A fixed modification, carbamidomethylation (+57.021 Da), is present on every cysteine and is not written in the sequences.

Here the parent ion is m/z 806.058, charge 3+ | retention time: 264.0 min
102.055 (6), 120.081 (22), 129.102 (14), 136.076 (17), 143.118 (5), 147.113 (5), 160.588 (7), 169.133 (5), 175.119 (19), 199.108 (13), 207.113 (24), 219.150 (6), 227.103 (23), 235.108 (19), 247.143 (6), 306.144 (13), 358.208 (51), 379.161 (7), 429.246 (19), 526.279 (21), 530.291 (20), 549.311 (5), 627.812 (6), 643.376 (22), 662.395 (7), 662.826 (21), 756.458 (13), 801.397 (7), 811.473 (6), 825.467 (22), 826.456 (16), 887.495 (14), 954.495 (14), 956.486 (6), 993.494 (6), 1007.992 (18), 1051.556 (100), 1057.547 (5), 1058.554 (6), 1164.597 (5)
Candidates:
* [Acetyl]-VFIMDSCDELIPEYLNFIR (prob. 90%)
Chemical formula: C110H166N24O33S2
Calculated mass: 2415.1491 Da
Intensity explained: 37%
Cleavages seen: 6 of 18
Protein match: Heat shock protein HSP 90-beta (HSP90AB1, P08238)
Protein positions: 360-378
Protein's organism: Homo sapiens
Neutral mass: 2415.152 Da
Fragment ions: 175.119 -> y1+ | 549.311 -> y4+ | 662.395 -> y5+ | 825.467 -> y6+ | 954.495 -> y7+ | 1051.556 -> y8+ | 526.279 -> y8++ | 102.055 -> E immonium | 120.081 -> F immonium | 136.076 -> Y immonium

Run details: Taxonomy: Homo sapiens. Sample details: material: ejaculated spermatozoa. The digestion used trypsin. The method of fragmentation was HCD.